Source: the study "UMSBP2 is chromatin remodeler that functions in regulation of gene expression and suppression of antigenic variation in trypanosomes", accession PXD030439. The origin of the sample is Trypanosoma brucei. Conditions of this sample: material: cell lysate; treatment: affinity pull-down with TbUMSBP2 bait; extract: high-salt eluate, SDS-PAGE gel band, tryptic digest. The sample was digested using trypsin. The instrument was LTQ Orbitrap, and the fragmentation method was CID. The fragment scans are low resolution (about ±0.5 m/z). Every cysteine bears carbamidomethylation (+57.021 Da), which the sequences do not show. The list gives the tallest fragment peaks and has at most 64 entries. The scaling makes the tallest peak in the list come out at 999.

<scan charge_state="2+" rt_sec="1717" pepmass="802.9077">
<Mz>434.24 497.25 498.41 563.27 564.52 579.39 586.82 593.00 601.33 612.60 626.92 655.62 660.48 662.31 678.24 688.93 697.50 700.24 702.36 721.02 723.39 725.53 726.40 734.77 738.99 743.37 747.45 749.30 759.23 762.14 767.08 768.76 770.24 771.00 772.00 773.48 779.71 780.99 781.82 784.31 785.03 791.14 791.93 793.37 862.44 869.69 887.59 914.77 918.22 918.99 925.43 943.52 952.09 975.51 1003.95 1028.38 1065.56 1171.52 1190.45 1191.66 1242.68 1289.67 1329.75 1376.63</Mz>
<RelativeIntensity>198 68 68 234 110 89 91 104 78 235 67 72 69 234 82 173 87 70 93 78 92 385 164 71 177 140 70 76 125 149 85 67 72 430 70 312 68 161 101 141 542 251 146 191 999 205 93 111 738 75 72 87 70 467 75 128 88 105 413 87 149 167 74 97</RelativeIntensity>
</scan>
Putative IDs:
  VESVSQLAEVEASEK, probability 0.99
Mods: none; Theoretical neutral mass: 1603.7941 Da; Error: +4.2 ppm; Explained intensity: 34%; Bond coverage: 10 of 14; Neutral mass: 1603.801 Da; Residues the ladder does not order: V1-E2, S5-Q6, A8-E9, E14-K15
What each peak is:
- y4, 434.24
- y5, 563.27
- y6, 662.31
- y13 2+, 688.93
- b7, 743.37
- y8, 862.44
- b9-H2O, 925.43
- b9, 943.52
- y9, 975.51
- b11, 1171.52
- y11, 1190.45
- b12, 1242.68
- y12, 1289.67
- b13, 1329.75
- y13, 1376.63